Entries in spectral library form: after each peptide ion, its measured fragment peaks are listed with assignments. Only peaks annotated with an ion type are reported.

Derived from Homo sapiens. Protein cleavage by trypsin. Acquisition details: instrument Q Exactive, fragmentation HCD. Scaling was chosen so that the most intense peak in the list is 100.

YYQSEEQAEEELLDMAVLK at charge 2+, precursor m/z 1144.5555
  1360.721  100 y12
  299.140  78 a2
  1289.675  73 y11
  327.138  58 b2
  1617.789  55 y14
  676.379  53 y6
  1833.849  48 y16
  1488.746  47 y13
  789.442  44 y7
  561.349  42 y5
  1031.579  38 y9
  1471.736  38 y13-NH3
  1746.812  33 y15
  260.199  30 y2
ID confidence: 99%